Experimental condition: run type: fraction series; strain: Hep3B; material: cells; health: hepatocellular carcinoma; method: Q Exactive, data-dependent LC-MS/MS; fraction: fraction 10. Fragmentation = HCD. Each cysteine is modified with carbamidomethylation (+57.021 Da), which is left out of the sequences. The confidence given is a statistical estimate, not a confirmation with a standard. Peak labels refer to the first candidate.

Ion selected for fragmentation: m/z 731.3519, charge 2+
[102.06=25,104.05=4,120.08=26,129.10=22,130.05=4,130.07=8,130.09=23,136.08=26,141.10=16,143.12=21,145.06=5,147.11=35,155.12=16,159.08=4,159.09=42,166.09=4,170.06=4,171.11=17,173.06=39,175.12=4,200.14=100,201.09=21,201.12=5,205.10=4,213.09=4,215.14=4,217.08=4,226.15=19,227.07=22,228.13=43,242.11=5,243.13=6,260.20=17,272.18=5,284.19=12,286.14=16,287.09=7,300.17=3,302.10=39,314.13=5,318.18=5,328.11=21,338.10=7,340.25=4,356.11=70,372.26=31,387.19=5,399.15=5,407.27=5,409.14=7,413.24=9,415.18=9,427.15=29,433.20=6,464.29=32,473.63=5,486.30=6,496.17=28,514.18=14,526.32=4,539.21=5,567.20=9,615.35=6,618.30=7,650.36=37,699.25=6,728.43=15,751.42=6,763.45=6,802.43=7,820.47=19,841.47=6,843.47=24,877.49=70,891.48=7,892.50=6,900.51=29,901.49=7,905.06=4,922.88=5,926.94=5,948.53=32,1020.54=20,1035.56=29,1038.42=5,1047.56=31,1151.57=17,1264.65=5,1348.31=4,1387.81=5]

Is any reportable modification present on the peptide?
Yes, the following: cyclisation to pyroglutamate on the N-terminus.

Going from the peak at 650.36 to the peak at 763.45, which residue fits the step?
The interval measures 113.09 and matches leucine or isoleucine (L/I), residue mass 113.08.

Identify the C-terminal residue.
K, that is, lysine.

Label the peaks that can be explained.
  102.06 imm. E
  120.08 imm. F
  129.10 y1-H2O+
  130.09 y1-NH3+
  143.12 internal-GI-CO
  147.11 y1+
  159.09 imm. W
  171.11 internal-GI
  201.09 internal-EA
  205.10 internal-GF
  227.07 b2+
  228.13 internal-GGI
  260.20 y2+
  272.18 internal-IW-CO
  300.17 internal-IW
  318.18 internal-GFI
  328.11 a3+
  338.10 b3-H2O+
  356.11 b3+
  399.15 a4+
  407.27 y3+
  409.14 b4-H2O+
  427.15 b4+
  464.29 y4+
  496.17 b5-H2O+
  514.18 b5+
  567.20 b6-H2O+
  650.36 y5+
  699.25 b8+
  763.45 y6+
  820.47 y7+
  877.49 y8+
  948.53 y9+
  1035.56 y10+
  1038.42 b11-NH3+

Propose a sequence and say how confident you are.
(-17.03)-QDEASAGGIWGFIK
Probability: 99%
Could also be: none in contention

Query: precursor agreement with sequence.
The theoretical value, m/z 731.3541, yields a relative error of -3.0 ppm.

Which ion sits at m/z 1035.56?
The ion at m/z 1035.56 is y10+, corresponding to the last 10 residues (SAGGIWGFIK), charge 1+.

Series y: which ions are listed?
y1, y2, y3, y4, y5, y6, y7, y8, y9 and y10.